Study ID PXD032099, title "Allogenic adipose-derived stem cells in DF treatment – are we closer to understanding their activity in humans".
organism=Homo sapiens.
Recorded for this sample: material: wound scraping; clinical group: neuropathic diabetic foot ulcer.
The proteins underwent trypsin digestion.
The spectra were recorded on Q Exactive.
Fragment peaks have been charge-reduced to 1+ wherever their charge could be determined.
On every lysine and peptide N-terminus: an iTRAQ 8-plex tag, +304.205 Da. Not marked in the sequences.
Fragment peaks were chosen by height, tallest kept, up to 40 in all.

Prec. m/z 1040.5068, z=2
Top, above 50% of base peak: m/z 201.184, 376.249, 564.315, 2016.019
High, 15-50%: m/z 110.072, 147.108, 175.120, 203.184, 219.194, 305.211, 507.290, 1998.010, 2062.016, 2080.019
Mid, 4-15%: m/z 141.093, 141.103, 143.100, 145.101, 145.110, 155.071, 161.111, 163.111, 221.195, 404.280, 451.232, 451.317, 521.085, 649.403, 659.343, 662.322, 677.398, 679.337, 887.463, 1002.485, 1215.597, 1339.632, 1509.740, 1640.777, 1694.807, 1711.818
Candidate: AMGIM(+15.99)NSFLN(+0.98)DIFER isolated at M+1 (75%); or AMGIM(+15.99)N(+0.98)SFLNDIFER isolated at M+1 (15%)
Observed mass: 2078.999 Da (M+1 peak)
Fragment annotation, assuming the first: y1 = 175.120, whole tag = 305.211, b1 = 376.249, y3 = 451.232, b2 = 507.290, b3 = 564.315, a4 = 649.403, y5-NH3 = 662.322, b4 = 677.398, y5 = 679.337